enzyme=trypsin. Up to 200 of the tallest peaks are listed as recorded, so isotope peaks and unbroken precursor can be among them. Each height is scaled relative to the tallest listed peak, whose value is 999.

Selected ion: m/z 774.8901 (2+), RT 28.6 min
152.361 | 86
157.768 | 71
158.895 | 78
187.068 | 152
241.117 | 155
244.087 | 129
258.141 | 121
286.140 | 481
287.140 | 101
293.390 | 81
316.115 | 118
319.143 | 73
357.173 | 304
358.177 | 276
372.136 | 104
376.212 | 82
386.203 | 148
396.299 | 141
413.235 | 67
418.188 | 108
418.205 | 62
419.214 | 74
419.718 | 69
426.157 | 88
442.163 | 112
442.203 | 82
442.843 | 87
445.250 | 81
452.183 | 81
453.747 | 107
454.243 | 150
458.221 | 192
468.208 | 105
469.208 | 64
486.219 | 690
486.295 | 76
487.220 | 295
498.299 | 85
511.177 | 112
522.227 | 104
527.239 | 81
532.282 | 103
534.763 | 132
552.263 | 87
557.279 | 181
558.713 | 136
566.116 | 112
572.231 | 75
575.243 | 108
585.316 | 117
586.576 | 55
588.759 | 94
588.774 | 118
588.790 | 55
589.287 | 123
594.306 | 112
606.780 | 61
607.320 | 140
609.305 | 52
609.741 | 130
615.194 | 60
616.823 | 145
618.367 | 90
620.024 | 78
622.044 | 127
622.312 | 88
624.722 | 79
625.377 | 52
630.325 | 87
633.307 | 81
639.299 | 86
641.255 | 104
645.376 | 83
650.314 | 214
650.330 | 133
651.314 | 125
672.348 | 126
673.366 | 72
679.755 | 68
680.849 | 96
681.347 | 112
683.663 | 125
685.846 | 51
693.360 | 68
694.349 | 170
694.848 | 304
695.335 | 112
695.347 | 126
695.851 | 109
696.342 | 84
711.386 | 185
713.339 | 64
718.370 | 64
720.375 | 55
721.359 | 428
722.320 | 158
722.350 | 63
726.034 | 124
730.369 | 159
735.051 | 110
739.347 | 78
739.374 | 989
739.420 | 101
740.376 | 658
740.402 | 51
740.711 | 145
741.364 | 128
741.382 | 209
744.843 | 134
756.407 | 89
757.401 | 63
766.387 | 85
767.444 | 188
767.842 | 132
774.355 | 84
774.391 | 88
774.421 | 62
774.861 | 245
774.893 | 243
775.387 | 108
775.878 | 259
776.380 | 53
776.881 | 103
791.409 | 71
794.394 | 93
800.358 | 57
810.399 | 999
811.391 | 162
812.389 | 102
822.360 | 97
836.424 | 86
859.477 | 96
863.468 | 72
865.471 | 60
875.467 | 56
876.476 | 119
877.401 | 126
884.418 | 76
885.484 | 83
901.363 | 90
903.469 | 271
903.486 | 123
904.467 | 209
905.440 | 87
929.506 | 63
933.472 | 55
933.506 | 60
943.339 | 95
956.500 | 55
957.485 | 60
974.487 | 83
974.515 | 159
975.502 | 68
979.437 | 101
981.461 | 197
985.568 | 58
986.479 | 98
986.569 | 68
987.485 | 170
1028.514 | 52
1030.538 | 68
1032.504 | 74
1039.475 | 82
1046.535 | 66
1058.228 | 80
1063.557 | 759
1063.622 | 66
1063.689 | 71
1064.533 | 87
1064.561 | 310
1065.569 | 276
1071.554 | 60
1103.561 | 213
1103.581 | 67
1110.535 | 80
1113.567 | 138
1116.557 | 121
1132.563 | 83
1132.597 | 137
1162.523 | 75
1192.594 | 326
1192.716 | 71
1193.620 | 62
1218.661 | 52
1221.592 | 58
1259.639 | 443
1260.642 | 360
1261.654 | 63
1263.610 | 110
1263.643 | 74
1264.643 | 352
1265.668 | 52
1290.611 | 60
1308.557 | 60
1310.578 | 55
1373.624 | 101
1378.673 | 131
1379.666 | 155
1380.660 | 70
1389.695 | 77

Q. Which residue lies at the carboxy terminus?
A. Alanine, A.

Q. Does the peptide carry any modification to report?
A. Yes, the following: carbamidomethylation on the N-terminus.

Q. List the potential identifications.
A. (+57.02)-LDAEPRPPPTQEAA (85%)

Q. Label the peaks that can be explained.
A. {"258.141": "a2+", "286.140": "b2+", "316.115": "int. DAE", "357.173": "b3+", "418.188": "y4+", "454.243": "int. AEPR", "458.221": "a4+", "468.208": "b4-H2O+", "469.208": "b4-H2O+ isotope", "486.219": "b4+", "487.220": "b4+ isotope", "532.282": "y10++", "557.279": "b10-H2O++", "630.325": "b11++", "650.314": "int. PPPTQE", "651.314": "int. PPPTQE isotope", "685.846": "b12-H2O++", "694.848": "b12++", "695.335": "y7-H2O+", "695.347": "b12++ isotope", "695.851": "b12++ 2nd isotope", "696.342": "y7-H2O+ isotope", "713.339": "y7+", "721.359": "b6-H2O+", "722.350": "b6-NH3+", "730.369": "b13++", "739.374": "b6+", "740.376": "b6+ isotope", "766.387": "parent-NH3++", "810.399": "y8+", "836.424": "b7+", "933.472": "b8+", "1030.538": "b9+", "1046.535": "y10-NH3+", "1063.557": "y10+", "1113.567": "b10-H2O+", "1192.594": "y11+", "1259.639": "b11+", "1260.642": "b11+ isotope", "1261.654": "b11+ 2nd isotope", "1263.610": "y12+", "1378.673": "y13+", "1379.666": "y13+ isotope", "1380.660": "y13+ 2nd isotope"}

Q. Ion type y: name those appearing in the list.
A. y4, y7, y8, y10, y11, y12 and y13.

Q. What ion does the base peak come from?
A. Ion: y8+. m/z: 810.399. Corresponds to the last 8 residues (PPPTQEAA), charge 1+.

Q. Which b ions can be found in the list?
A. b2, b3, b4, b6, b7, b8, b9, b11, b12 and b13.